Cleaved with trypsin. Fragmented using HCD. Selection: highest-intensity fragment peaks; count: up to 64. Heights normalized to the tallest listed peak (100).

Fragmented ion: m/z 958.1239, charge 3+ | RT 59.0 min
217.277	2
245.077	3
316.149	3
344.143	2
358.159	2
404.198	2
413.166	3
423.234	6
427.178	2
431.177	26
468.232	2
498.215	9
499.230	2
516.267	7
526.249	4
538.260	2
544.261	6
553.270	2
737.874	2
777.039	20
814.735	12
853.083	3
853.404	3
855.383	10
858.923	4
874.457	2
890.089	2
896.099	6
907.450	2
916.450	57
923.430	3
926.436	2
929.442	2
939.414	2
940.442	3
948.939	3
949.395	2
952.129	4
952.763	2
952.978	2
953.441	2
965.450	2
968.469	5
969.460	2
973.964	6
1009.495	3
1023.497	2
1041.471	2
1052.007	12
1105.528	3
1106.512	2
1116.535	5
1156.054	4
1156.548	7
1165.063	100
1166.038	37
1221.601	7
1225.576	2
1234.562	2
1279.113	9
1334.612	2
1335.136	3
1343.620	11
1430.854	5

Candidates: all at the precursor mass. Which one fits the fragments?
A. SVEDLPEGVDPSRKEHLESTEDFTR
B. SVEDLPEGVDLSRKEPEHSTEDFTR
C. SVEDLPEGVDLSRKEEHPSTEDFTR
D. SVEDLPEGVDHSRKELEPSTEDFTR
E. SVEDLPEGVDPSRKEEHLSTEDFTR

E = SVEDLPEGVDPSRKEEHLSTEDFTR.

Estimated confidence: 99%
Fragment assignments: 245.077: ED internal | 316.149: b3 | 344.143: VED internal | 358.159: EDL internal | 413.166: b4-H2O | 423.234: y3 | 431.177: b4 | 516.267: a5 | 526.249: b5-H2O | 538.260: y4 | 544.261: b5 | 553.270: y9^2 | 855.383: y7 | 858.923: y14-H2O^2 | 907.450: y15-H2O^2 | 916.450: y15^2 | 926.436: b9 | 952.129: precursor-H2O^3 | 965.450: y16-NH3^2 | 968.469: y8 | 973.964: y16^2 | 1009.495: b18^2 | 1023.497: y17^2 | 1041.471: b10 | 1052.007: y18^2 | 1105.528: y9 | 1116.535: y19^2 | 1156.054: y20-H2O^2 | 1156.548: y20-NH3^2 | 1165.063: y20^2 | 1221.601: y21^2 | 1234.562: y10 | 1279.113: y22^2 | 1343.620: y23^2